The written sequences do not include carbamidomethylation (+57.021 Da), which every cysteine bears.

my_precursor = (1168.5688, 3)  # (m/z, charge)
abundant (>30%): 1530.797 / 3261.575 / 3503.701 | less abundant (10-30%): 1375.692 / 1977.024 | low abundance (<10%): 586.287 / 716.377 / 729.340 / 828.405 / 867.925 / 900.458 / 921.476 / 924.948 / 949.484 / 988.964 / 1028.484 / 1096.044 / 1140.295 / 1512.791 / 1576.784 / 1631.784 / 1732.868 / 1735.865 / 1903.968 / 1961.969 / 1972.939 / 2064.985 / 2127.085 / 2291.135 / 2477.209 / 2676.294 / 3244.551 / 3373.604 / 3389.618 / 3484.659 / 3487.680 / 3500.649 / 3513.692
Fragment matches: int(PSSSQV) (586.287), b7 (729.340), y16^2+ (924.948), b10 (1028.484), y12 (1375.692), y17 (1961.969), y20 (2291.135), y24 (2676.294), y30-NH3 (3244.551), y30 (3261.575), y31-NH3 (3373.604), precursor (3503.701)
Peptide matches: {"IEPSSSQVAEGQTLDLN[Deamidated]CVVPGQSHAQVTWHK": 0.55}

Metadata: Organism of origin: Homo sapiens. Enzyme used for proteolysis: trypsin. Acquired on timsTOF Pro. These are deconvoluted peaks, so an ion of higher charge, the precursor included, can appear at its 1+ m/z.